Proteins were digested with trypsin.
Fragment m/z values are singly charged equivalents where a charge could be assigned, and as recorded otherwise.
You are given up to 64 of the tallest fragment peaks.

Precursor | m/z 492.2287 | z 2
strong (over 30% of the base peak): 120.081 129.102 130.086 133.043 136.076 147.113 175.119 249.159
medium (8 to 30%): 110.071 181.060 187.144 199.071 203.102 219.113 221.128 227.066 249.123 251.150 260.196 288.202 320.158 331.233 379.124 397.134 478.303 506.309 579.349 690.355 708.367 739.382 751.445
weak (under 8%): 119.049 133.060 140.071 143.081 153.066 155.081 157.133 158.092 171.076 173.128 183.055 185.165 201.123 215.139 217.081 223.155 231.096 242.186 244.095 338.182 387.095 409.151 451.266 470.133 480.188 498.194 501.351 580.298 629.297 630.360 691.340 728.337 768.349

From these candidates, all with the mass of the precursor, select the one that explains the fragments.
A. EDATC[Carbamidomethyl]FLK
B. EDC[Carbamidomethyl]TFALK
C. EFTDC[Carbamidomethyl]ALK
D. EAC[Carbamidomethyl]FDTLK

Answer: B

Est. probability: 0.99
Fragment annotation: 120.081 = imm. F | 129.102 = y1-H2O | 130.086 = y1-NH3 | 133.043 = imm. C(cam) | 147.113 = y1 | 217.081 = a2 | 227.066 = b2-H2O | 242.186 = y2-H2O | 260.196 = y2 | 320.158 = internal-TFA | 331.233 = y3 | 387.095 = b3-H2O | 409.151 = internal-C[Carbamidomethyl]TF | 478.303 = y4 | 480.188 = internal-C[Carbamidomethyl]TFA | 579.349 = y5 | 739.382 = y6